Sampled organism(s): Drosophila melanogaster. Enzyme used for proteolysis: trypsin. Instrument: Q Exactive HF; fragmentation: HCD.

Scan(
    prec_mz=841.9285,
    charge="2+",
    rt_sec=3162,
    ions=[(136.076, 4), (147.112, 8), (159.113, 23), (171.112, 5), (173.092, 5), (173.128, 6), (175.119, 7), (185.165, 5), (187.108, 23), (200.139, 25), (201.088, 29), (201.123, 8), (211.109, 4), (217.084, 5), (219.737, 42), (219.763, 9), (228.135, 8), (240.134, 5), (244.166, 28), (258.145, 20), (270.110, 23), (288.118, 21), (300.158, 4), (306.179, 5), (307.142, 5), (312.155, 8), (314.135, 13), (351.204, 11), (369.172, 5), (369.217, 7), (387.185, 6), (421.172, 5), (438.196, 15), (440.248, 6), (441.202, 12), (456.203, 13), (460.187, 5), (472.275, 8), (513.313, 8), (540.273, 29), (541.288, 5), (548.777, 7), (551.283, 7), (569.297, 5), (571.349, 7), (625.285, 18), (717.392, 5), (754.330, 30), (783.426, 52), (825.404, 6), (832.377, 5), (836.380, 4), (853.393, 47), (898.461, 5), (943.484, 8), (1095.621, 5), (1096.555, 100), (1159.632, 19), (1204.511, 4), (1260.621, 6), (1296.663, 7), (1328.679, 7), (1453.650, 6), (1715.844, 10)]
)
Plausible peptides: {"SVAESLPTDPDVEVPK": "99%"}
Calculated mass: 1681.8410 Da
Error: +0.8 ppm
Explained intensity: 58%
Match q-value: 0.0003
Protein's organism: Drosophila melanogaster
Ions assigned: 1096.56 y10 | 783.43 y7 | 201.09 internal AE | 540.27 y10-NH3^2 | 244.17 y2 | 270.11 internal AES-H2O | 159.11 a2 | 187.11 b2 | 288.12 internal AES | 258.15 b3 | 625.29 internal PTDPDV | 314.14 internal PTD | 456.20 b5-H2O | 312.16 internal PDV | 147.11 y1 | 201.12 internal SL | 472.28 y4 | 571.35 y5 | 548.78 y10^2 | 1296.66 y12 | 173.13 internal SL-CO | 387.19 b4 | 240.13 b3-H2O | 898.46 y8 | 217.08 internal ES | 173.09 internal AE-CO | 369.17 b4-H2O | 569.30 b6-H2O | 171.11 internal VA | 300.16 internal VAE